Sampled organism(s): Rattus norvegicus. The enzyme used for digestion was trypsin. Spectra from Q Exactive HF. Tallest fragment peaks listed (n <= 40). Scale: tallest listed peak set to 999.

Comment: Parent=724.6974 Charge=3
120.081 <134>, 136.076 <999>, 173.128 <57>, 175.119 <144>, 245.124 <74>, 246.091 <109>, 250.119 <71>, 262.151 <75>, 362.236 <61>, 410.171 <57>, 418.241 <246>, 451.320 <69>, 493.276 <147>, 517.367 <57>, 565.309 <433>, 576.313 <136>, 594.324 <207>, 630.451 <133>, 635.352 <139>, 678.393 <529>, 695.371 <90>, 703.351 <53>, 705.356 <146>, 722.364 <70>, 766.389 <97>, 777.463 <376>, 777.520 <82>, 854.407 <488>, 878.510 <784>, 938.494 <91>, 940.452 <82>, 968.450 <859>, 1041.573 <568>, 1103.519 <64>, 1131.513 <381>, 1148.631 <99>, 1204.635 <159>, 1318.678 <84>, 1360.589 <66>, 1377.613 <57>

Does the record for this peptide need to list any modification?
Yes, namely a TMTpro tag on the N-terminus.

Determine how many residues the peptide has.
Peptide length = 16 residues.

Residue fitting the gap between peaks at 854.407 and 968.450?
The gap comes to 114.043. The residue that fits is asparagine (N), residue mass 114.043.

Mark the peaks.
y1 +R = 175.119, y2 +S = 262.151, y4 +GV = 418.241, y5 +F = 565.309, y6 +L = 678.393, y7 +V = 777.463, y8 +T = 878.510, y9 +Y = 1041.573, y10 +Y = 1204.635, y11 +N = 1318.678, b1 +(+304.21)-G = 362.236, b2 +M = 493.276, b3 +T = 594.324, b5 +EM = 854.407, b6 +N = 968.450, b7 +Y = 1131.513, y2-NH3 = 245.124, b3-H2O = 576.313, b4-H2O = 705.356, b9-H2O = 1377.613, a6 = 940.452, a7 = 1103.519, internal MN = 246.091, imm F = 120.081, imm Y = 136.076

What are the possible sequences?
(+304.21)-GMTEMNYYTVLFGVSR
Certainty: 99%

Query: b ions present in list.
b1, b2, b3, b5, b6 and b7.